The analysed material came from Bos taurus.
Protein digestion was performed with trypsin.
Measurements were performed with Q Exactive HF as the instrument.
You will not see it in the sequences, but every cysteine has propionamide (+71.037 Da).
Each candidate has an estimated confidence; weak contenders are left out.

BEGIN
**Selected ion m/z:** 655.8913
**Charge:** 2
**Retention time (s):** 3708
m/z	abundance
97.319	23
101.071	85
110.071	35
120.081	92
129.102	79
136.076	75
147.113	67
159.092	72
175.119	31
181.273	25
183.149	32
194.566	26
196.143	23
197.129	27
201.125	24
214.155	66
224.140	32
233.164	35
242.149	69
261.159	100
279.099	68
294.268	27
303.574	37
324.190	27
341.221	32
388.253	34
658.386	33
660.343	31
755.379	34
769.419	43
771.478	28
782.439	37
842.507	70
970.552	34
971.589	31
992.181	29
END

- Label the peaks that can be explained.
  y1 +K (147.113), y3 +LQ (388.253), y6 +QAA (658.386), y7 +L (771.478), y8 +A (842.507), y9 +Q (970.552), b2 +QL (242.149), b3 +V (341.221), y1-H2O (129.102), b2-H2O (224.140), b3-NH3 (324.190), a1 (101.071), a2 (214.155)

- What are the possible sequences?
  QLVQALQAALQK
Assignment confidence: 0.99
Other contenders: none

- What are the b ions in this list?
  b2 and b3.